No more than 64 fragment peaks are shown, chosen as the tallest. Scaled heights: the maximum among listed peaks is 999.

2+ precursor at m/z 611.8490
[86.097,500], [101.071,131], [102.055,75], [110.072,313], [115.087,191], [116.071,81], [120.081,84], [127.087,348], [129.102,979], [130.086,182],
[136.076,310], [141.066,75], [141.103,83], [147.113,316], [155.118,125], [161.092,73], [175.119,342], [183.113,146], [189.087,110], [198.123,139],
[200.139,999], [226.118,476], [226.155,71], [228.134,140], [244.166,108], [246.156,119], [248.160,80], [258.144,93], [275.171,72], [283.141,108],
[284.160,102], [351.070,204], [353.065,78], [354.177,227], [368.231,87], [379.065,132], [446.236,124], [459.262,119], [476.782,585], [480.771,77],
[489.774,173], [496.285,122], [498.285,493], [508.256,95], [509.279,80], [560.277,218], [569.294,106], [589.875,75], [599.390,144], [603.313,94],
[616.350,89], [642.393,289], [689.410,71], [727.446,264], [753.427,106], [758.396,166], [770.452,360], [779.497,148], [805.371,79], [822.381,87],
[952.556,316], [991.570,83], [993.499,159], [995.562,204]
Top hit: NIPQGAPVK[Carbamyl]QK
Reliability: fairly high, 85%
Next best: something unlisted [very low, 15%]
Precursor mass error: +0.4 ppm
Explained intensity: 48%
Bonds covered: 5 of 10
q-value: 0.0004
Taxon: Homo sapiens
Precursor neutral mass: 1221.683 Da
Stretches of unproven order: N1-I2, P3-Q4, G5-A6, P7-K9
Annotated peaks: L/I immonium (86.10); Q immonium (101.07); y1-H2O (129.10); y1-NH3 (130.09); y1 (147.11); a2 (200.14); int(GAP) (226.12); b2 (228.13); y2-NH3 (258.14); y2 (275.17); int(PQG) (283.14); int(PQGA) (354.18); int(PVK[Carbamyl]) (368.23); y9-NH3++ (489.77); int(PVK[Carbamyl]Q) (496.29); y9++ (498.29); y5 (642.39); y7-NH3 (753.43); y7 (770.45); y9 (995.56)

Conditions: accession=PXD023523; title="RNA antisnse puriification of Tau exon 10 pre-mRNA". Sample species: Homo sapiens. Sample details: strain: SH-SY5Y; material: cells; genotype: stably expressing Tau minigene; treatment: Tau minigene pre-mRNA probe pull-down; extract: RNA antisense purification after UV crosslinking. Cleavage enzyme: trypsin. Spectra were acquired by HCD fragmentation; the instrument was Q Exactive HF.